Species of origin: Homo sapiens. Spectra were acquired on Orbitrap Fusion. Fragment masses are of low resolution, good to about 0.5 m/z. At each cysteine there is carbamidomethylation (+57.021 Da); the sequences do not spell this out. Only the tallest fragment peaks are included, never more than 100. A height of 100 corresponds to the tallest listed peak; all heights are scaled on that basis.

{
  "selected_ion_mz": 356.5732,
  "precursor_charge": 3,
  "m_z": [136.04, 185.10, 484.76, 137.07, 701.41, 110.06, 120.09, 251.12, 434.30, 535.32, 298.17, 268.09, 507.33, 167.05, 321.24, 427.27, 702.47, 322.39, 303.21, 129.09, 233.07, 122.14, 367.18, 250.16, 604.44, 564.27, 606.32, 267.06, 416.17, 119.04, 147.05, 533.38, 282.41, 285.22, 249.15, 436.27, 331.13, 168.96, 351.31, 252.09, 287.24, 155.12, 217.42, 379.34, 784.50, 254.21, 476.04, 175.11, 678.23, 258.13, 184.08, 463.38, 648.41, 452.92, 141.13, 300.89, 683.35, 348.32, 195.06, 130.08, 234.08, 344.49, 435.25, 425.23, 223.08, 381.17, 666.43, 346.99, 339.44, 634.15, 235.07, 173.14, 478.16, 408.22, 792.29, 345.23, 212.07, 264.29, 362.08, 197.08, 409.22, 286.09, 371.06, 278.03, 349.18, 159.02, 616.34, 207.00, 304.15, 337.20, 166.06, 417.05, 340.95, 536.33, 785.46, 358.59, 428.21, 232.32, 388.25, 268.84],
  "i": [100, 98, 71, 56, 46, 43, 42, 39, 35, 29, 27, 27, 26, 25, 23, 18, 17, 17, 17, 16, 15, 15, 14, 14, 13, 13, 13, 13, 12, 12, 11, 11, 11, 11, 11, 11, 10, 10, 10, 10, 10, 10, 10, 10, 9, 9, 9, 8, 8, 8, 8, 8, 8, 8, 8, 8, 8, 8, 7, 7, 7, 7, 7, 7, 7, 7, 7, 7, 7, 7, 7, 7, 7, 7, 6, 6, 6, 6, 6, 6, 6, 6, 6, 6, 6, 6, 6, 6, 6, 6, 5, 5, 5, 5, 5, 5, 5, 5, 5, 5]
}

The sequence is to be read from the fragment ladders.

Converting the precursor at m/z 356.5732 (3+) to neutral mass gives 1066.698 Da.

y ladder, starting at 19.018 for water plus a proton, read from the C-terminus:
y? 185.10: +166.08 = a gap of unknown composition
y? 321.24: +136.14 = a gap of unknown composition
y? 434.30: +113.06 = L/I
y? 533.38: +99.08 = V
y? 604.44: +71.06 = A
y? 701.41: +96.97 = P
Delta mass, final y ion to intact peptide (MH+): 366.30 = a gap of unknown composition

b series, N-terminal residue first, counted from a proton (1.007):
b? 367.18: +366.17 = a gap of unknown composition
b? 535.32: +168.14 = a gap that fits A + P (order open)

Result: [366.17]PAVL[136.14][166.08], incomplete where a mass is shown. L = Leu or Ile.

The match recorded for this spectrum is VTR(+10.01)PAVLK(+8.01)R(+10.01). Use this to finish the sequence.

VTR(+10.01) weighs 366.225, for the gap of 366.17.
K(+8.01) weighs 136.109, for the gap of 136.14.
R(+10.01) weighs 166.109, for the gap of 166.08.
Whole peptide: calculated 1066.697 Da, measured 1066.698.

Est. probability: 99%
Annotation: 173.14 a2, 185.10 y1, 268.09 b5²⁺, 303.21 y2-H2O or y5²⁺, 321.24 y2, 351.31 y6²⁺, 367.18 b3, 434.30 y3, 435.25 y3 iso1, 484.76 y8²⁺, 533.38 y4, 535.32 b5, 536.33 b5 iso1, 604.44 y5, 701.41 y6, 702.47 y6 iso1